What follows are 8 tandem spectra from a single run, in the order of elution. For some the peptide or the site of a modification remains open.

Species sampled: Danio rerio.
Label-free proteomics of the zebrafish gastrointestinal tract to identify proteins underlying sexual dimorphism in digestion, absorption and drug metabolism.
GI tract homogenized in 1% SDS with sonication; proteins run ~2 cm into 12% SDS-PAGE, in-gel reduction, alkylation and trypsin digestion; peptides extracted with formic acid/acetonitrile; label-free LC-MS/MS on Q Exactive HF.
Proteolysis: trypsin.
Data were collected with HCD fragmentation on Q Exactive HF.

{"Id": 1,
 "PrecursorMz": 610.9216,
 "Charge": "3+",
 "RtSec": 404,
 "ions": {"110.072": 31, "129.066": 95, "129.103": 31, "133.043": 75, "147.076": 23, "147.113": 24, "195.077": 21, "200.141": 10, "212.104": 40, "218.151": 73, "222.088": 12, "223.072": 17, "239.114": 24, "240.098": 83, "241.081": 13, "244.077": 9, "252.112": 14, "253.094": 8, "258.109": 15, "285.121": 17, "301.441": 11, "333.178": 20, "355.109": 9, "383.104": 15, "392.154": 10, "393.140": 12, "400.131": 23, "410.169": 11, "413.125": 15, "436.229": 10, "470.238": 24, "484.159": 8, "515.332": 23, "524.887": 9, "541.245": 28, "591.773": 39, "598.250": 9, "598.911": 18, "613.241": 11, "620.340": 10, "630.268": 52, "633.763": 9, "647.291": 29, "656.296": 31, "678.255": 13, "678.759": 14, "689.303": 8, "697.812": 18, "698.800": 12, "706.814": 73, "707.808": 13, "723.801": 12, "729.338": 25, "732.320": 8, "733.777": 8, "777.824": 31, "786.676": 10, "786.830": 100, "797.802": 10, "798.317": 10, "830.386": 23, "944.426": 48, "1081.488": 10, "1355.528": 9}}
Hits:
1. EQC(cam)TETHNTVC(cam)HDAK as its M+1 isotope	99%
Mods: carbamidomethylation on C3 and carbamidomethylation on C11
Theoretical neutral mass: 1828.7468 Da
Ion assignments:
y13^2: 786.830
b2-H2O: 240.098
imm(C(cam)): 133.043
y12^2: 706.814
y2: 218.151
y5: 630.268
y8: 944.426
y10^2: 591.773
y11^2: 656.296
imm(H): 110.072
y1-H2O: 129.103
y13-H2O^2: 777.824
y11-H2O^2: 647.291
y9^2: 541.245
y6: 729.338
y1: 147.113
y4: 470.238
internal-TH: 239.114
y7: 830.386
b3-H2O: 400.131
y3: 333.178
y12-H2O^2: 697.812
internal-C(cam)HD: 413.125
b2: 258.109
internal-HN: 252.112
b2-NH3: 241.081
y5-NH3: 613.241
y9: 1081.488
b13-H2O^2: 797.802
y2-H2O: 200.141
y13^3: 524.887
internal-HD: 253.094
internal-C(cam)HDA: 484.159

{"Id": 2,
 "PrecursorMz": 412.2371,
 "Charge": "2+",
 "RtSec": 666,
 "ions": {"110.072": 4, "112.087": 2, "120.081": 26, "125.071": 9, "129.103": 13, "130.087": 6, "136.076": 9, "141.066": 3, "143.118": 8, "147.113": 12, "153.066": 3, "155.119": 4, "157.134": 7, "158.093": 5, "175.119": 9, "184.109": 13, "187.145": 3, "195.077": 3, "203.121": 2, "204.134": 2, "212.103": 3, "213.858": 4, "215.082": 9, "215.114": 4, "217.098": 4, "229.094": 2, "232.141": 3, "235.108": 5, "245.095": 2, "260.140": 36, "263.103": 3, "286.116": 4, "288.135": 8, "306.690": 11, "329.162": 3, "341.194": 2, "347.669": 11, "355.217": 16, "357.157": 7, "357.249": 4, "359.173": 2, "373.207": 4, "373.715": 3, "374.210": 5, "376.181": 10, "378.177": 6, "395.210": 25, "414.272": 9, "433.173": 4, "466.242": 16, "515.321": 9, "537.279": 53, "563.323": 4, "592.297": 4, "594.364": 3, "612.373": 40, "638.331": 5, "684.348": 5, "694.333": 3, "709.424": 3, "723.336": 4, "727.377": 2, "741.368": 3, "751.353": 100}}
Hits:
1. NPPTGPLK	99%
Mods: none
Theoretical neutral mass: 822.4600 Da
Ion assignments:
y6: 612.373
y7^2: 355.217
y1-H2O: 129.103
a2: 184.109
y1: 147.113
y6^2: 306.690
y5: 515.321
y4: 414.272
y1-NH3: 130.087
internal-PPTGPL: 563.323
y3: 357.249
b2: 212.103
y7: 709.424
y6-H2O: 594.364
b2-NH3: 195.077

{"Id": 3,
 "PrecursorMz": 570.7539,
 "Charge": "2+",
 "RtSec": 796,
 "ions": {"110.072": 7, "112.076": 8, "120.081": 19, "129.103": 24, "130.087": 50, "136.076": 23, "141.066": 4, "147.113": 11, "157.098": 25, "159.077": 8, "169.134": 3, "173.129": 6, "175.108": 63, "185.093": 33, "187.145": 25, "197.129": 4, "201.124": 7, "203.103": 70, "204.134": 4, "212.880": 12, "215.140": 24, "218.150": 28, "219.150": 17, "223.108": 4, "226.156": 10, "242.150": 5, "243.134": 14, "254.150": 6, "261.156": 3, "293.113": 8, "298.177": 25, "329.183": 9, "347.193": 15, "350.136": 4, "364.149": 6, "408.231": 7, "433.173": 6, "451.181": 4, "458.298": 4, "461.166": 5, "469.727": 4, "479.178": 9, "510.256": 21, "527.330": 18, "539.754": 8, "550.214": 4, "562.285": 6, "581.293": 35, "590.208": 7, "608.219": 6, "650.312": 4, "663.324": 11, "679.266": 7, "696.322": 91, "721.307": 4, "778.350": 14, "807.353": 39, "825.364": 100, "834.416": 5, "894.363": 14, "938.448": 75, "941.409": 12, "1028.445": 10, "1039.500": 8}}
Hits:
1. FVD(cam)C(cam)GSVDGK	30%
2. FVDC(cam)GSVD(cam)GK	10%
Ion assignments, assuming the first:
y1-NH3: 130.087
y1-H2O: 129.103
imm(F): 120.081
a2: 219.150
y8: 894.363
y1: 147.113
y6: 562.285
y2: 204.134

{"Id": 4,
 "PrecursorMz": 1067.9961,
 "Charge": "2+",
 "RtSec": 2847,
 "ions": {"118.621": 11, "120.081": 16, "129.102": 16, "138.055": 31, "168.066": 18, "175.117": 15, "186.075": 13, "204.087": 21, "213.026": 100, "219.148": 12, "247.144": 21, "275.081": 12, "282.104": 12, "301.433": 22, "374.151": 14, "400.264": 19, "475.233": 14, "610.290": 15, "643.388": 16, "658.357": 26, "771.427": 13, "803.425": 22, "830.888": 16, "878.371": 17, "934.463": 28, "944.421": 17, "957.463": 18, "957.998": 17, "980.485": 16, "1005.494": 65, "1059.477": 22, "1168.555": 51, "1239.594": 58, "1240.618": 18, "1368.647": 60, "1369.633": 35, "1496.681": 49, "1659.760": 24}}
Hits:
1. VFNNYQEAYAMC(cam)SGVRPK as its M+1 isotope	99%
Mods: carbamidomethylation on C12
Theoretical neutral mass: 2132.9772 Da
Ion assignments:
y9: 1005.494
y12: 1368.647
y11: 1239.594
y10: 1168.555
y13: 1496.681
y8: 934.463
y14: 1659.760
y7: 803.425
b2: 247.144
y3: 400.264
b7-NH3: 878.371
y16^2: 944.421
y1-H2O: 129.102
imm(F): 120.081
y6: 643.388
b4: 475.233
a2: 219.148

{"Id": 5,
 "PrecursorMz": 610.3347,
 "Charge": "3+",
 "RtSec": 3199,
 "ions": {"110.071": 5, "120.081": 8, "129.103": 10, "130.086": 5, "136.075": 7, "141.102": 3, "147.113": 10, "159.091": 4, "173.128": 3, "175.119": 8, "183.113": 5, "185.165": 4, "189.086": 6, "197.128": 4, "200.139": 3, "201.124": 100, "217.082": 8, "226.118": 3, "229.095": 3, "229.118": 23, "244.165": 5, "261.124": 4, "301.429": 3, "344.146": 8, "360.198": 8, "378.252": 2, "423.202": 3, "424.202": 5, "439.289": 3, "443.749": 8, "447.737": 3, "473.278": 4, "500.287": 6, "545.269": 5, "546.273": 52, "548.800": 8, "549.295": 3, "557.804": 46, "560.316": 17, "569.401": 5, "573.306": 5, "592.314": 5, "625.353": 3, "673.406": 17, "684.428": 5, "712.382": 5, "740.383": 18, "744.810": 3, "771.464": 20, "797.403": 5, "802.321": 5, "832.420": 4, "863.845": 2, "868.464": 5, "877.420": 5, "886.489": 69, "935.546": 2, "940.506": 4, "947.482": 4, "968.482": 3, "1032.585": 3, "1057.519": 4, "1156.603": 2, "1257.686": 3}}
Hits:
1. SELNKPGAPYVLSLANR	98%
Mods: none
Theoretical neutral mass: 1827.9843 Da
Ion assignments:
y5: 560.316
y6: 673.406
y3: 360.198
b2: 217.082
y1: 175.119
imm(Y): 136.075
a2: 189.086
b8: 797.403
b10: 1057.519
y4: 473.278
y12: 1257.686
b9^2: 447.737
y9: 1032.585
b11: 1156.603
y8: 935.546

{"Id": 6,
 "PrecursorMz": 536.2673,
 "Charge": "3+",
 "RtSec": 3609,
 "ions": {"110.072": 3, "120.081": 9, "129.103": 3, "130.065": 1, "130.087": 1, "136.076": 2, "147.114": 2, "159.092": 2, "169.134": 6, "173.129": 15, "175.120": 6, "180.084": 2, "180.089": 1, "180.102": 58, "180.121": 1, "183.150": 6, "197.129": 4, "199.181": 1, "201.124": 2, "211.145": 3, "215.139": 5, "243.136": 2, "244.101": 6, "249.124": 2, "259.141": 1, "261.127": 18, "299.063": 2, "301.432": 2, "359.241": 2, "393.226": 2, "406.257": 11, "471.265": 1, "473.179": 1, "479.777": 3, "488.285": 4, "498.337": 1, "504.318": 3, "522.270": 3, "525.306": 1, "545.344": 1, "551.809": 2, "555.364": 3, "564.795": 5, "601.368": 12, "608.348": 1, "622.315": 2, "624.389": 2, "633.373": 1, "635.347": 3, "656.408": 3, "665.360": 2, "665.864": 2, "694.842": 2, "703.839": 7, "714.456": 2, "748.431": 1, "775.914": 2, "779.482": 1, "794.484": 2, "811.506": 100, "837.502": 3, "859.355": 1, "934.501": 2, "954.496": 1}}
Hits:
1. SIYDH(cam)GELLEFAR	60%
2. SIYDHGE(cam)LLEFAR	15%
Ion assignments, assuming the first:
a2: 173.129
imm(F): 120.081
y11^2: 703.839
y1: 175.120
y9^2: 564.795
imm(H): 110.072
y5: 635.347
y4: 522.270
b2: 201.124
imm(Y): 136.076
y3: 393.226
y10^2: 622.315
y11-H2O^2: 694.842
y8: 934.501
y6: 748.431
b7: 859.355

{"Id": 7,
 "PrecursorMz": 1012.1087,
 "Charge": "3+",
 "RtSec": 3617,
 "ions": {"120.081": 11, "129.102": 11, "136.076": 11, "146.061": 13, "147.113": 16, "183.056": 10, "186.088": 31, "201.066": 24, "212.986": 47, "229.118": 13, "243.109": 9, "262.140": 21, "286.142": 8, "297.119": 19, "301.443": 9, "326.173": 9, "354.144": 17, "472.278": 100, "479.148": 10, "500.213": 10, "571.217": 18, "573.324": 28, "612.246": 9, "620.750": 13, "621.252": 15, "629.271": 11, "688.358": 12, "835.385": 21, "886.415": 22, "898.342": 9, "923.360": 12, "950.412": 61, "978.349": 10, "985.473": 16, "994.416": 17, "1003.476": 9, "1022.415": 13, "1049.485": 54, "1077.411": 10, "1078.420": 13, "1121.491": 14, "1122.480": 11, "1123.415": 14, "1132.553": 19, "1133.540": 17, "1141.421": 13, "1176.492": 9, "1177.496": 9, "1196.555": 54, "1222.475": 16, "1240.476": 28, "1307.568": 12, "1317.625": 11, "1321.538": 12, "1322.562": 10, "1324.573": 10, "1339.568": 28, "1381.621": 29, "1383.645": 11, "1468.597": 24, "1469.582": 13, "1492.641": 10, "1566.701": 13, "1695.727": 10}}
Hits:
1. W(diox)YDYHTNEVVEGQGQFVDM(ox)DTPLDK	80%
Ion assignments:
y4: 472.278
y8: 950.412
y9: 1049.485
y10: 1196.555
internal-GQ: 186.088
y12: 1381.621
b9: 1240.476
y5: 573.324
b10: 1339.568
b11: 1468.597
y8-CH4SO: 886.415
y2: 262.140
y7: 835.385
y10-CH4SO: 1132.553
b8^2: 571.217
a2: 354.144
y1: 147.113
b9-H2O: 1222.475
b9^2 13C: 621.252
b8-H2O: 1123.415
b8: 1141.421
b9^2: 620.750
y14: 1566.701
internal-EV: 229.118
b10-H2O: 1321.538
y11-NH3: 1307.568
y6: 688.358
y1-H2O: 129.102
imm(Y): 136.076
imm(F): 120.081
b3-H2O: 479.148
y13-NH3: 1492.641
y15: 1695.727
internal-PLD: 326.173
internal-GQG: 243.109
y18-NH3^2: 1003.476
b6: 898.342
b9-NH3^2: 612.246
internal-VEG: 286.142

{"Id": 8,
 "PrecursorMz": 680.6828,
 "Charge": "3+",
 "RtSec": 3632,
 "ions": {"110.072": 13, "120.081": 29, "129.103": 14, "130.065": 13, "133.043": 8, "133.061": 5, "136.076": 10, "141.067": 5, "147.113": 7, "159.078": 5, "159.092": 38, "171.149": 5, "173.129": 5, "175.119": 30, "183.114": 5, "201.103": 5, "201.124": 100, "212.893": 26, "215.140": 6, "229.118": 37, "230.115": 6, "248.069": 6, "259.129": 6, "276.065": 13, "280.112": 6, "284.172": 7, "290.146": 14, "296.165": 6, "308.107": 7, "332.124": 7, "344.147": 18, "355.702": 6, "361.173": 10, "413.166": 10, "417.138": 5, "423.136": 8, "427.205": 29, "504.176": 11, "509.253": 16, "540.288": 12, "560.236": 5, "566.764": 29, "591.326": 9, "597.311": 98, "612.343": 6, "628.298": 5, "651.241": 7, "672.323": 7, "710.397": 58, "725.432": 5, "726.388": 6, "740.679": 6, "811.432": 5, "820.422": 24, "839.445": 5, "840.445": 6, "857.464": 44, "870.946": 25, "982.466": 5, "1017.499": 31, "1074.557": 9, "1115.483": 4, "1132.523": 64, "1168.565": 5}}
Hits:
1. ADLTGMTGH(cam)GGLFLSAVAHK	35%
Ion assignments:
imm(F): 120.081
y17^2: 870.946
y16^2: 820.422
y1-H2O: 129.103
imm(H): 110.072
y1: 147.113
y2: 284.172
y14^2: 726.388
y6: 612.343
a2: 159.078
y7: 725.432